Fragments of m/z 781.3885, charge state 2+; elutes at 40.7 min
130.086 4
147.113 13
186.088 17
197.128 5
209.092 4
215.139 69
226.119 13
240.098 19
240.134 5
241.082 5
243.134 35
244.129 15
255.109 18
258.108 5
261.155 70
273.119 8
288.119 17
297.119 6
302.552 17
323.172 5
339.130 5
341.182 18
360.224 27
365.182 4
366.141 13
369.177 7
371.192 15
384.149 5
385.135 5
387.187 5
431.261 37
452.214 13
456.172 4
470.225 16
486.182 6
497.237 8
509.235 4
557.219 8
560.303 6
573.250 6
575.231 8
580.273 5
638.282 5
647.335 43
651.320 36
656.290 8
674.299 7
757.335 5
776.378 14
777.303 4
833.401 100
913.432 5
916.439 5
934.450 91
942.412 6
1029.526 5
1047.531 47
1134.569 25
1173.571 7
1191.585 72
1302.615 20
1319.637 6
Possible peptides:
#1 LEQGSLTGESEAVNK, firm
Modified residues: none
Elemental formula: C64H108N18O27
Theoretical neutral mass: 1560.7631 Da
Precursor error: -0.4 ppm
Matched intensity: 79%
Source protein: P-type Ca(2+) transporter (KK1_010053, A0A151TUX7)
Taxon: Cajanus cajan
Neutral mass: 1560.762 Da
Stretches of unproven order: L1-E2
Ions assigned: y1-NH3 130.086, y1 147.113, internal QG 186.088, a2 215.139, internal EQ-H2O 240.098, b2 243.134, y2-NH3 244.129, internal QGS-H2O 255.109, internal EQ 258.108, y2 261.155, internal QGS 273.119, internal TGE 288.119, y3 360.224, b3 371.192, internal SEAV 387.187, y4 431.261, b5-H2O 497.237, y5 560.303, y6 647.335, y13-H2O^2 651.320, y7 776.378, y8 833.401, y9-H2O 916.439, y9 934.450, y10-H2O 1029.526, y10 1047.531, y11 1134.569, y12-H2O 1173.571, y12 1191.585, y13-NH3 1302.615, y13 1319.637

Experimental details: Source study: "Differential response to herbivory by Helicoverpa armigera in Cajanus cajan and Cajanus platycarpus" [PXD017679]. The sample was taken from Cajanus cajan. Cleaved with trypsin. The instrument in this experiment was Q Exactive HF.